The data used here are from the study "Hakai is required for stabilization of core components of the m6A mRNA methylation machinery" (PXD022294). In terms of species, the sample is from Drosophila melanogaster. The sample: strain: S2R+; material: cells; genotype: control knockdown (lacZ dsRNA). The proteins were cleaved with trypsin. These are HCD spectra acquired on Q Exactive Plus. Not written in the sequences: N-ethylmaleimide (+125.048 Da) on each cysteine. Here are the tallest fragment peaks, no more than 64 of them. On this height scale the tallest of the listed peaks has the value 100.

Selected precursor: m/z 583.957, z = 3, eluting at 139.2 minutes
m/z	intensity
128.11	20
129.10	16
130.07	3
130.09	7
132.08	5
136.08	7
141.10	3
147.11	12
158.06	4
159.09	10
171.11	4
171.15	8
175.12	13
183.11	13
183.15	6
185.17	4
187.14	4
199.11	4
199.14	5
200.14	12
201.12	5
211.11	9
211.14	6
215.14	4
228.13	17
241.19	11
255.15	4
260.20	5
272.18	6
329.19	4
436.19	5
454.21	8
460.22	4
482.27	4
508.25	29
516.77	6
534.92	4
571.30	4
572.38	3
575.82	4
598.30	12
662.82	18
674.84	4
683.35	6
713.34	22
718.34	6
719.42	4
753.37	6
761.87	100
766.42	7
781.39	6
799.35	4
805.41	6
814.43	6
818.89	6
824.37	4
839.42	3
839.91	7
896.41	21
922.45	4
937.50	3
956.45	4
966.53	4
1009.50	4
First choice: LNPTEYLTSTACRR (99%)
Elemental formula: C74H120N22O25S
Intensity explained: 48%
From protein: Brahma associated protein 155 kDa (mor, Q9VF03)
Position in protein: 501-514
Taxon: Drosophila melanogaster
Measured neutral mass: 1748.849 Da
Stretches of unproven order: T8-R13
Annotated peaks:
y1: 175.12
y7++: 460.22
y8++: 516.77
y9++: 598.30
y10++: 662.82
y11++: 713.34
y12++: 761.87
y13++: 818.89
b2: 228.13
b6: 718.34
y8-NH3++: 508.25
b2-NH3: 211.11
a2: 200.14
internal PT-CO: 171.11
internal LT-CO: 187.14
internal PT: 199.11
internal LT: 215.14
immonium Y: 136.08